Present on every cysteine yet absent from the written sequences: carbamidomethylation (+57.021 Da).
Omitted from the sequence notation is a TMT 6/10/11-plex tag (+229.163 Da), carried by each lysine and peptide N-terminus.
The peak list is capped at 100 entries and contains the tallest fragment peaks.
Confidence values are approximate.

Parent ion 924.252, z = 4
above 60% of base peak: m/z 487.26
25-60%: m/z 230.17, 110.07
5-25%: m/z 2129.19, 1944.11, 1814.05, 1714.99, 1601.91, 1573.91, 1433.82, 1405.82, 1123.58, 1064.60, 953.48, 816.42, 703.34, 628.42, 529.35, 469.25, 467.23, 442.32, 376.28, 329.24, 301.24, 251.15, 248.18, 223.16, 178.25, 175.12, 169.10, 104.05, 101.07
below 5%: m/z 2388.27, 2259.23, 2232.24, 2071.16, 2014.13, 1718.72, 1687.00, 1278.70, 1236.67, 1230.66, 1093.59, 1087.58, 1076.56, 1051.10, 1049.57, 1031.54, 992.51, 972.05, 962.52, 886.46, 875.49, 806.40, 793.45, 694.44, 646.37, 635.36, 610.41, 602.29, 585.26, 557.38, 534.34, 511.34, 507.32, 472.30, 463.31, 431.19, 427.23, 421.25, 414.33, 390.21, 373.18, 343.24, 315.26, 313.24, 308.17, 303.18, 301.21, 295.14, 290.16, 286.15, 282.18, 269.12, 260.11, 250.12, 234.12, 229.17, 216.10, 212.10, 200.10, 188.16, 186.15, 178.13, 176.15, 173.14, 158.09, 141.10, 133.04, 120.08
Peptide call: VLSVCSSNKPAIVEAGGMQALGLHLTDPSQR
ID confidence: 0.99
Modified residues: only the fixed ones
Chemical formula: C153[13C]8H271N43[15N]2O49S2
Theoretical neutral mass: 3692.9748 Da
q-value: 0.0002
Taxon: Homo sapiens
Measured neutral mass: 3692.979 Da
Assignments:
175.12,y1
303.18,y2
390.21,y3
487.26,y4
602.29,y5
703.34,y6
816.42,y7
953.48,y8
1123.58,y10
1236.67,y11
329.24,b1
442.32,b2
529.35,b3
628.42,b4
875.49,b6
962.52,b7
1076.56,b8
1433.82,b9
1601.91,b11
1714.99,b12
1814.05,b13
972.05,b14^2
2014.13,b15
2071.16,b16
1064.60,b17^2
2259.23,b18
286.15,y2-NH3
373.18,y3-NH3
469.25,y4-H2O
585.26,y5-NH3
511.34,b3-H2O
610.41,b4-H2O
301.24,a1
414.33,a2
1405.82,a9
1573.91,a11
1687.00,a12
169.10,int. PA
200.10,int. QA
216.10,int. SQ
223.16,int. LH-CO
251.15,int. LH
260.11,int. VC
282.18,int. PAI
308.17,int. GLH
421.25,int. LGLH
467.23,int. HLTD
646.37,int. SSNK
101.07,immonium Q
104.05,immonium M
110.07,immonium H
230.17,tag ion

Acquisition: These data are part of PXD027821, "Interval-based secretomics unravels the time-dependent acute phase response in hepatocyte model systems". The sample was prepared from Homo sapiens. The sample: material: secretome (cell culture supernatant). Proteolysis was carried out with trypsin. Analysis was carried out on Q Exactive.